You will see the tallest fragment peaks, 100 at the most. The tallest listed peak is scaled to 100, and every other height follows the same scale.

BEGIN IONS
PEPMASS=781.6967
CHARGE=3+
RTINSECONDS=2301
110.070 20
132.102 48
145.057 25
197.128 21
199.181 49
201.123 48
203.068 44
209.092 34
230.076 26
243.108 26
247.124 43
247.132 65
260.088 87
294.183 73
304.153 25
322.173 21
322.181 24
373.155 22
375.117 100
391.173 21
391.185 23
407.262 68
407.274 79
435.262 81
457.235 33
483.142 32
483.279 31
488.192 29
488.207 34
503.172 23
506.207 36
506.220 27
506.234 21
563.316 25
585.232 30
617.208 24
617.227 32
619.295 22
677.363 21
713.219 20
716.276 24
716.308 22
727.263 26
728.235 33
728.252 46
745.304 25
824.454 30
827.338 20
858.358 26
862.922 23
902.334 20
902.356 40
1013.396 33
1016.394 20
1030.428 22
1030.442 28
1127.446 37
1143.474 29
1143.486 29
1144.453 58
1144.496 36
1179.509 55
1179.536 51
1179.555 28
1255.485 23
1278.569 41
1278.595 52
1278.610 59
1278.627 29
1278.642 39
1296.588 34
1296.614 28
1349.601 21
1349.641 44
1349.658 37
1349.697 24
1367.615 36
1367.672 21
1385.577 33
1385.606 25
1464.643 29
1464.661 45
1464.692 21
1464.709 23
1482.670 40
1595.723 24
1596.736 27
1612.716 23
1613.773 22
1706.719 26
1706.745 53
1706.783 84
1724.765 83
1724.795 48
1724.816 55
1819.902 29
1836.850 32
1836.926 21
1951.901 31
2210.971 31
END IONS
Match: EPIIQNFCHDVADNQIDSGDL
Match confidence: 99%
Modifications: none | Elemental formula: C99H151N27O37S | Matched intensity: 34% | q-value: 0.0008 | Protein: Golgi apparatus protein 1 (GLG1, Q92896) | Residues: 697-717 | Taxon: Homo sapiens | Measured neutral mass: 2342.068 Da | Residues whose order the peaks leave open: E1-V11
Peak identities: {"imm. H": 110.070, "y_1": 132.102, "b_2-H2O": 209.092, "y_2": 247.132, "internal DSG": 260.088, "y_3": 304.153, "b_3-H2O": 322.173, "internal DSGD": 375.117, "y_4": 391.185, "b_4-H2O": 435.262, "y_5-H2O": 488.192, "internal FCHD": 503.172, "y_5": 506.207, "b_5-H2O": 563.316, "y_6": 619.295, "b_6-H2O": 677.363, "b_7-H2O": 824.454, "b_15++": 862.922, "y_10-NH3": 1030.428, "b_10-H2O": 1179.536, "b_11-H2O": 1278.595, "b_11": 1296.614, "b_12-H2O": 1349.641, "b_12": 1367.615, "b_13-H2O": 1464.661, "b_13": 1482.670, "b_14": 1596.736, "b_15-H2O": 1706.745, "b_15": 1724.765, "b_16-H2O": 1819.902}

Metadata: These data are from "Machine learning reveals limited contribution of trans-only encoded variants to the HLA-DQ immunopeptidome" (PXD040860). Material from Homo sapiens was analysed. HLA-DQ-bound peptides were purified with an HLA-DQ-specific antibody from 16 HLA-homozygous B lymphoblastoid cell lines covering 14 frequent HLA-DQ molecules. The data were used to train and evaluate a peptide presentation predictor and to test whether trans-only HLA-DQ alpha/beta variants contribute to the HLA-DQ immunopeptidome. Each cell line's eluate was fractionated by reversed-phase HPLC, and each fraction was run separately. Conditions of this sample: run type: fraction series; strain: IHW09063; material: HLA-homozygous B lymphoblastoid cells; medium: RPMI with 15% fetal bovine serum and sodium pyruvate; extract: HLA-DQ-bound peptides (SPVL3 antibody affinity eluate); fraction: RP-HPLC fraction 25. Undigested sample; no protease applied. The instrument was TripleTOF 5600.